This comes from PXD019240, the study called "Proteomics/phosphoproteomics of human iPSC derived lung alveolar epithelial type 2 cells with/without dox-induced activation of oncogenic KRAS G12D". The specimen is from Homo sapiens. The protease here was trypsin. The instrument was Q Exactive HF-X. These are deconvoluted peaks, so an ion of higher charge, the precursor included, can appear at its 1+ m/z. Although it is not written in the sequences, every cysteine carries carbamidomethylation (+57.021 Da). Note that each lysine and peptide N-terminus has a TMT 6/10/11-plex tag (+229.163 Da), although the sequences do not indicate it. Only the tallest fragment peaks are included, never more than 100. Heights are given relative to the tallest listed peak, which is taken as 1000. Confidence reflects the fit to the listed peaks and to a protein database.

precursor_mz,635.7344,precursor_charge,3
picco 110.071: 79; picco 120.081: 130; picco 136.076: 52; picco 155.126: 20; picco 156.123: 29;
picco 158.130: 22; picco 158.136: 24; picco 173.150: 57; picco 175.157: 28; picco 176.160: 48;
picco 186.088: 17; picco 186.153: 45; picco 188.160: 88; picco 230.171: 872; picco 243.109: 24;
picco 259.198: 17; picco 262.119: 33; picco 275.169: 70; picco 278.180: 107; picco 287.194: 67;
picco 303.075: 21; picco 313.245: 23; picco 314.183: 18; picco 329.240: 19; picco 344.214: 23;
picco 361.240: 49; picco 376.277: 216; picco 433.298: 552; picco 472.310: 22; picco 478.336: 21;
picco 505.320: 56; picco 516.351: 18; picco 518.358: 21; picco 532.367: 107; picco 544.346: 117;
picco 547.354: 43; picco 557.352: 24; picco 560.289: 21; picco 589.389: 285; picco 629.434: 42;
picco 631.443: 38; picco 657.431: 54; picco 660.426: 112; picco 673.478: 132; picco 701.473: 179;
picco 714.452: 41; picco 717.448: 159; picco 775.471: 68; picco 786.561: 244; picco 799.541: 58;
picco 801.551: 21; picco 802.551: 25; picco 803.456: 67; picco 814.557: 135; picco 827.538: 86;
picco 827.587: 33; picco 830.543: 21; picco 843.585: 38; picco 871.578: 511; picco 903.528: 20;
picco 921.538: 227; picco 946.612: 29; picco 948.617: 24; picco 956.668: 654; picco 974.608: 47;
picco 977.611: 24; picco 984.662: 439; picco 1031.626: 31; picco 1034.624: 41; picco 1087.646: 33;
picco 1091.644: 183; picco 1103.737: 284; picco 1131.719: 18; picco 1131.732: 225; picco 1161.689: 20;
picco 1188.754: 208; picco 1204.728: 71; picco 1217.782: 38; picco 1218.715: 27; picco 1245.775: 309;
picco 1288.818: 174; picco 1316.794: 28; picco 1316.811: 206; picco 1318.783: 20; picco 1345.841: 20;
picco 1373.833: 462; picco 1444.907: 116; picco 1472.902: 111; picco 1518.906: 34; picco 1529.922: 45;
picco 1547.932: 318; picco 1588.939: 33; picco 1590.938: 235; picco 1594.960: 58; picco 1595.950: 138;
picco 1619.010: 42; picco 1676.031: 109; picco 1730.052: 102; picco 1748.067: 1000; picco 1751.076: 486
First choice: GGKIGLFGGAGVGK (99%)
Explained intensity: 63%
Bond coverage: 13 of 13
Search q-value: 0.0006
Source protein: ATP synthase F(1) complex subunit beta, mitochondrial (ATP5F1B, P06576)
Position in protein: 199-212
Protein's organism: Homo sapiens
Neutral mass: 1904.181 Da
Order not fixed by the main ion series: none
Assignments:
230.171  cleaved tag
956.668  a_6
433.298  y_2
871.578  b_5
1373.833  b_11
984.662  b_6
1245.775  b_9
589.389  y_4
1103.737  a_7
786.561  a_4
921.538  y_8
1131.732  b_7
376.277  y_1
1188.754  b_8
1316.811  b_10
1091.644  y_10
701.473  b_3
1288.818  a_10
717.448  y_6
814.557  b_4
673.478  a_3
120.081  imm F
1444.907  a_12
660.426  y_5
1472.902  b_12
532.367  y_3
1204.728  y_11
287.194  b_1
1529.922  b_13
1619.010  y_13
1034.624  y_9
843.585  a_5
1217.782  a_9
262.119  internal-FGG
243.109  internal-GGAG
344.214  b_2
1345.841  a_11
259.198  a_1
186.088  internal-GGA